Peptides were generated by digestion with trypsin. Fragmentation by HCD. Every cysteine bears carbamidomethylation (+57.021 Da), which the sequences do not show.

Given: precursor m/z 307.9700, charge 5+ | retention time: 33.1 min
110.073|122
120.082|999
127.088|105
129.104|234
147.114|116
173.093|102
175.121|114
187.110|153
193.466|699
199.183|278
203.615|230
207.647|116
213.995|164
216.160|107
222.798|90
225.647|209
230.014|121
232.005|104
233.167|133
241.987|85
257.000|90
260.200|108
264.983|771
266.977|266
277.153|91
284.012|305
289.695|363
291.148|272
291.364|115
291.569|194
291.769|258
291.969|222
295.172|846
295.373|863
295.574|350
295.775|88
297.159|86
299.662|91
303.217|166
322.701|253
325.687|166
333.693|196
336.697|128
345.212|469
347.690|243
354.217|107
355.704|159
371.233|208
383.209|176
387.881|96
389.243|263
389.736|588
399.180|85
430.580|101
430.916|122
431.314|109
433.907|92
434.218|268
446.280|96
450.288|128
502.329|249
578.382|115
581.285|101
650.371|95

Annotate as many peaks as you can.
147.11 y(1); 303.22 y(2); 431.31 y(3); 216.16 y(3)++; 578.38 y(4); 289.70 y(4)++; 193.47 y(4)+++; 354.22 y(5)++; 389.74 y(6)++; 446.28 y(7)++; 430.58 y(10)+++; 129.10 y(1)-H2O; 207.65 y(3)-NH3++; 345.21 y(5)-H2O++; 297.16 b(3)-CH4SO; 434.22 b(4)-CH4SO; 581.29 b(5)-CH4SO; 295.17 precursor-CH4SO^5; 399.18 int. NHF; 110.07 immonium H; 120.08 immonium F; 295.37 precursor-CH4SO^5 13C; 295.57 precursor-CH4SO^5 13C2; 295.78 precursor-CH4SO^5 13C3; 430.92 y(10)+++ 13C

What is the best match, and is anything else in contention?
1) M(ox)VNHFIAEFKRK | 99%

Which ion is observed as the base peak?
What appears at m/z 120.082 is immonium F, namely the immonium ion of phenylalanine.

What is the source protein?
Heat shock cognate 71 kDa protein (HSPA8, P11142), residues 237 to 248.